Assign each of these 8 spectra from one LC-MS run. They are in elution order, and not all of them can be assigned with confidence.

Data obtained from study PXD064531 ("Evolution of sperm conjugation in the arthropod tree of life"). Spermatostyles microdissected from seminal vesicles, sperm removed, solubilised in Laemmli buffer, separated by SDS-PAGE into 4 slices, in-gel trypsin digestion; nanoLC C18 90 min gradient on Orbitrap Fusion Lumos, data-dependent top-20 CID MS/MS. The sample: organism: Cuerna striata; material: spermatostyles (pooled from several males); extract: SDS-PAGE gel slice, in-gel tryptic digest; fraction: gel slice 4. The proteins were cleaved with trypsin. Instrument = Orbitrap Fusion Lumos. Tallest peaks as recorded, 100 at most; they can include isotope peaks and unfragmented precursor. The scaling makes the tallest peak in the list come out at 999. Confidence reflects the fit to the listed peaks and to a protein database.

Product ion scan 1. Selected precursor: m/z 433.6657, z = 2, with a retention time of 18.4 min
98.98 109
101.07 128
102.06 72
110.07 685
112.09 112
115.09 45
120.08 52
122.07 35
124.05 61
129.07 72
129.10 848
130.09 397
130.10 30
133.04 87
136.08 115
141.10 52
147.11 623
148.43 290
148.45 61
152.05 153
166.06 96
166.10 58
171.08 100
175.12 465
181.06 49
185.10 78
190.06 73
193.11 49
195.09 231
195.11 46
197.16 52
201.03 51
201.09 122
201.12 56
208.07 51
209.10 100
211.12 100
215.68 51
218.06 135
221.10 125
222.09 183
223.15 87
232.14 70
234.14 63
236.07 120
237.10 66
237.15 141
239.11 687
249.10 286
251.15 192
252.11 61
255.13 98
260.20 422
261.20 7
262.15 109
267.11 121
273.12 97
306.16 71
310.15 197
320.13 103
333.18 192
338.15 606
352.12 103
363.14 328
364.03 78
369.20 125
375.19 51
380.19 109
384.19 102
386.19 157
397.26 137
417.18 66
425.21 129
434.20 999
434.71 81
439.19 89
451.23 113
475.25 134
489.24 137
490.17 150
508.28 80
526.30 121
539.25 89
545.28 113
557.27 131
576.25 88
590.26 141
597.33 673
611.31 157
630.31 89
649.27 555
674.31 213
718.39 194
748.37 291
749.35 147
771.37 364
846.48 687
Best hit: not identified

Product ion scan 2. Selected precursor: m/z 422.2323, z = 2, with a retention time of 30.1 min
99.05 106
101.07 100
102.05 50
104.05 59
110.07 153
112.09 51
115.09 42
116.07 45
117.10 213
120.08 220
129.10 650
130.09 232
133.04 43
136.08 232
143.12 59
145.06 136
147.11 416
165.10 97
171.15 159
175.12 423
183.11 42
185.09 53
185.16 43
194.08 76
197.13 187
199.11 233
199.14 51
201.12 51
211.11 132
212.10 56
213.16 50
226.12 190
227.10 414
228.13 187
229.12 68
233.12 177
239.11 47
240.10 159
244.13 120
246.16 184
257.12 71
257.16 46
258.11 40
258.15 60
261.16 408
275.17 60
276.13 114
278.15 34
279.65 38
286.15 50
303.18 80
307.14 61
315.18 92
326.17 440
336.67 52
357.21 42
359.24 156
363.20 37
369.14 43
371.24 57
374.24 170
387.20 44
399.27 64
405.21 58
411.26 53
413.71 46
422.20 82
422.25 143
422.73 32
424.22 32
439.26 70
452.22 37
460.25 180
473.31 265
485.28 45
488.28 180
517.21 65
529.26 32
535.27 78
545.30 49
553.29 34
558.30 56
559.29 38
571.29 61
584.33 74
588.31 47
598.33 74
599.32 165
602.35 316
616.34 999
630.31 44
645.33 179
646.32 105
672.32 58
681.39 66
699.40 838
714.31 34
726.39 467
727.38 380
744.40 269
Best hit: GSPEVINK
Reliability: probable
Not ruled out: none
Cleavages seen: 6 of 7
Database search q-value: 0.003
Peak assignments: 102.05 imm E | 129.10 y1-H2O | 130.09 y1-NH3 | 145.06 b2 | 147.11 y1 | 244.13 y2-NH3 | 261.16 y2 | 326.17 int PEV | 357.21 y3-NH3 | 374.24 y3 | 413.71 p-NH3++ | 439.26 int PEVI | 452.22 b5-H2O | 473.31 y4 | 602.35 y5 | 681.39 y6-H2O | 699.40 y6

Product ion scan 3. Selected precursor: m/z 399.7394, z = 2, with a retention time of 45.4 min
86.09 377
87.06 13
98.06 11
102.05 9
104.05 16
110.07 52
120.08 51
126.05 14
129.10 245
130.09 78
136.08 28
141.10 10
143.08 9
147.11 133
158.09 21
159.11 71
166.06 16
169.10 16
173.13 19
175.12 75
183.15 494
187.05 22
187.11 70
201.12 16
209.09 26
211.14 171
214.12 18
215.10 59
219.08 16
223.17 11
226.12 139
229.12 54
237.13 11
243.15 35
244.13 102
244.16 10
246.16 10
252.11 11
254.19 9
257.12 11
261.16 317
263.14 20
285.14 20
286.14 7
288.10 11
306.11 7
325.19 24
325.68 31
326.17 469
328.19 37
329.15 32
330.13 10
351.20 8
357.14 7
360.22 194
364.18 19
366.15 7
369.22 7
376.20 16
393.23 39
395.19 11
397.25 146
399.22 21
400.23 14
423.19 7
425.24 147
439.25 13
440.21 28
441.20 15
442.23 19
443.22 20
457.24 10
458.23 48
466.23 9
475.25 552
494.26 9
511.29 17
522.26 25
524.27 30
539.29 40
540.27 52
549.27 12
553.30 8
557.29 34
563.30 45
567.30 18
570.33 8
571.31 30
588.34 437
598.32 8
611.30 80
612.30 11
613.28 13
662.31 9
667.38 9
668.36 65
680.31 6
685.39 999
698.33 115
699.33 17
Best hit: IPIDVNK
Reliability: confident
Not ruled out: none
Cleavages seen: 6 of 6
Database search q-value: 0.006
Peak assignments: 87.06 imm N | 129.10 y1-H2O | 130.09 y1-NH3 | 147.11 y1 | 183.15 a2 | 201.12 int ID-CO | 211.14 b2 | 214.12 int VN | 215.10 int DV | 229.12 int ID | 243.15 y2-H2O | 244.13 y2-NH3 | 261.16 y2 | 326.17 int PID | 328.19 int IDV | 329.15 int DVN | 360.22 y3 | 425.24 int PIDV | 439.25 b4 | 442.23 int IDVN | 457.24 y4-H2O | 458.23 y4-NH3 | 475.25 y4 | 539.29 int PIDVN | 570.33 y5-H2O | 571.31 y5-NH3 | 588.34 y5 | 667.38 y6-H2O | 668.36 y6-NH3 | 685.39 y6
Probably co-isolated: VSSMFAR (2+, m/z 399.20): 175.12 y1 | 187.11 b2 | 246.16 y2 | 393.23 y3 | 524.27 y4 | 611.30 y5 | 698.33 y6

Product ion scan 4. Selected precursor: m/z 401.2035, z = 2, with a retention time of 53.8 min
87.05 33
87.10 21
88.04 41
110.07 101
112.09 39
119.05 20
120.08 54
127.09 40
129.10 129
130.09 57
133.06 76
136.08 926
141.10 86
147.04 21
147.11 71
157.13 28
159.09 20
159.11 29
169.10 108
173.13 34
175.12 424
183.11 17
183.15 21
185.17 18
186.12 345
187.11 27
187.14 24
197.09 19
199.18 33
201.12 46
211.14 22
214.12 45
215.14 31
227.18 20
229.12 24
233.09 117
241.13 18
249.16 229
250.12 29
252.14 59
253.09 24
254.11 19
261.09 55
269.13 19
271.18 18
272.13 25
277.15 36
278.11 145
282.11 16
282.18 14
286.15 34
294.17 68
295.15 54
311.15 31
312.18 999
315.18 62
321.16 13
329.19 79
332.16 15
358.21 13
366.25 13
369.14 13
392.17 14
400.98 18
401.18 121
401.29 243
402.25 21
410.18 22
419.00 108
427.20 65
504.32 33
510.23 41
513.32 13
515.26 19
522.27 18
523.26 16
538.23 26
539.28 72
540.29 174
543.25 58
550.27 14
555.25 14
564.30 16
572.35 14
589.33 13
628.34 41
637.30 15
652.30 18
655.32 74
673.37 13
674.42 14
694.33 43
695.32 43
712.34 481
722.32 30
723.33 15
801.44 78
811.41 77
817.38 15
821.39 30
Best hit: not identified

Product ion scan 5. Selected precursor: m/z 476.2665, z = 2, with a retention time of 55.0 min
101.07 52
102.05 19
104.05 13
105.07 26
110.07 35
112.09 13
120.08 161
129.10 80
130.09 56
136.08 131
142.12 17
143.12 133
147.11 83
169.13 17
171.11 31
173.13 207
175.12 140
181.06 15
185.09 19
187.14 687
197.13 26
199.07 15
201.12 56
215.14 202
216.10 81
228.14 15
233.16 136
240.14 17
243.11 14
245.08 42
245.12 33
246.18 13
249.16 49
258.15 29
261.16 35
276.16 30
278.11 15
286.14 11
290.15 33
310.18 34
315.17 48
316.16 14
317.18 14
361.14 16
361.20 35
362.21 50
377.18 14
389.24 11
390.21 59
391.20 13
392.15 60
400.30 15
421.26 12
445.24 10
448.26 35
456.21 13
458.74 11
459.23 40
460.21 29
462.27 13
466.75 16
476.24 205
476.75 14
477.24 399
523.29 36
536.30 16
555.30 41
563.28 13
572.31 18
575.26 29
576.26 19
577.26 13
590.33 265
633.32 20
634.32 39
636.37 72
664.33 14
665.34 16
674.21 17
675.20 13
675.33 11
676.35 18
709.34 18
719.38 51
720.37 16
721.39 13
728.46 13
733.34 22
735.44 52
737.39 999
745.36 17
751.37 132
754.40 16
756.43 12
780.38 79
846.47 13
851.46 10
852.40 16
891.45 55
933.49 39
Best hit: TIFISGASR
Reliability: likely
Not ruled out: none
Peak assignments: 112.09 imm R-NH3 | 120.08 imm F | 173.13 int IS-CO | 175.12 y1 | 187.14 a2 | 197.13 b2-H2O | 201.12 int IS | 215.14 b2 | 216.10 int SGA | 233.16 int IF-CO | 240.14 int ISG-H2O | 245.12 y2-NH3 | 258.15 int ISG | 261.16 int IF | 315.17 y3-H2O | 316.16 y3-NH3 | 362.21 b3 | 390.21 y4 | 460.21 y5-NH3 | 572.31 y6-H2O | 590.33 y6 | 719.38 y7-H2O | 720.37 y7-NH3 | 737.39 y7

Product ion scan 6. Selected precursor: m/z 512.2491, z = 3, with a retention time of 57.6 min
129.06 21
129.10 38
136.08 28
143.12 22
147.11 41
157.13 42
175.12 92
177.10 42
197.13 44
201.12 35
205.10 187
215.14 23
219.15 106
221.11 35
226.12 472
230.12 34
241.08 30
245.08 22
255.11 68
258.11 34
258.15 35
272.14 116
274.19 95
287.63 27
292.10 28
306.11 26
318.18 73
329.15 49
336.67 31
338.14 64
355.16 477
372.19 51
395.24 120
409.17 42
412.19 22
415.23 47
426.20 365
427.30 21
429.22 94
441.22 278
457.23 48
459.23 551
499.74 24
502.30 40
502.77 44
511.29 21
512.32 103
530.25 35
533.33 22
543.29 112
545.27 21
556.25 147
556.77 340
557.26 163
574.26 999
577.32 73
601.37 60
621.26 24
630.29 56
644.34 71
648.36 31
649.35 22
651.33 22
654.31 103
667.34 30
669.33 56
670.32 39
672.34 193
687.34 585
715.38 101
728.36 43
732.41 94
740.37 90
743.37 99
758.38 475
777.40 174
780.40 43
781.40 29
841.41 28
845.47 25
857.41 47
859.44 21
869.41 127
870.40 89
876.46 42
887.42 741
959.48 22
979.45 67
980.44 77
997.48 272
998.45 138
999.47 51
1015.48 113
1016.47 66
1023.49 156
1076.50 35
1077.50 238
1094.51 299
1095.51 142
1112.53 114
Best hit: no reliable match

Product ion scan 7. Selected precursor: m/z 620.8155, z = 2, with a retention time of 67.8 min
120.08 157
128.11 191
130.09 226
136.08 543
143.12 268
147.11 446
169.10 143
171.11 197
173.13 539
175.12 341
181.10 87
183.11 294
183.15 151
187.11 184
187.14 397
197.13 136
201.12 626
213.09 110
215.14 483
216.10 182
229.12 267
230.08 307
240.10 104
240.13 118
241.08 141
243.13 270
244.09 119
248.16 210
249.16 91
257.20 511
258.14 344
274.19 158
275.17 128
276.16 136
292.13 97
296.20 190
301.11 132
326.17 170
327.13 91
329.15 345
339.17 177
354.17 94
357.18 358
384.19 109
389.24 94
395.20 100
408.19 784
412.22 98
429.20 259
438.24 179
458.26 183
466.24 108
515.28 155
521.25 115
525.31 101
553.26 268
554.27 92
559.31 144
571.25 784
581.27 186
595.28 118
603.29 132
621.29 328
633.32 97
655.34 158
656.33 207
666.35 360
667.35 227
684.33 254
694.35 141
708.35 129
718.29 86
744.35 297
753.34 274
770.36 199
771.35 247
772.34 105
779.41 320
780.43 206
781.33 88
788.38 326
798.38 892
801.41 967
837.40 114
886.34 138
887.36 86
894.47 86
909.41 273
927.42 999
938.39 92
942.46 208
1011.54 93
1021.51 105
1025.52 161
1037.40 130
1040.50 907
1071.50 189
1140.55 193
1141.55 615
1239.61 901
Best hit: no reliable match

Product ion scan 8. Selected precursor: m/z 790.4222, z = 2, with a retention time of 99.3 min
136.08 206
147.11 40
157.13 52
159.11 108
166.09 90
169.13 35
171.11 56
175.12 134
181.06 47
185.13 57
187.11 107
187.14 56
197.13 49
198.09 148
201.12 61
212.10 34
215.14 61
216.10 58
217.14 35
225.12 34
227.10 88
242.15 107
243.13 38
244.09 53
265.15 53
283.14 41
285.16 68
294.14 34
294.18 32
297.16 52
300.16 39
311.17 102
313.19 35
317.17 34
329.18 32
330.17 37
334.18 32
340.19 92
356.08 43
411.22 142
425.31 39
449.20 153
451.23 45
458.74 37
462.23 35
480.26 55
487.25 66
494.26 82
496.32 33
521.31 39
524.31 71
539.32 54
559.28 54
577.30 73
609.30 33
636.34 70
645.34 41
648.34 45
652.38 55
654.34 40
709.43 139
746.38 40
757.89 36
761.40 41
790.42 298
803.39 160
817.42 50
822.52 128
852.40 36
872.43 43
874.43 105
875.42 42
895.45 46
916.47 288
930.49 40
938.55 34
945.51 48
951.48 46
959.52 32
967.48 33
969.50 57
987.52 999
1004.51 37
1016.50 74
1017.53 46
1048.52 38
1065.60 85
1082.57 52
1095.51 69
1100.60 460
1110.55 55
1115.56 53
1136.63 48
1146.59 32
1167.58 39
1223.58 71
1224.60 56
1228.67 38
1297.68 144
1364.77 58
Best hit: no reliable match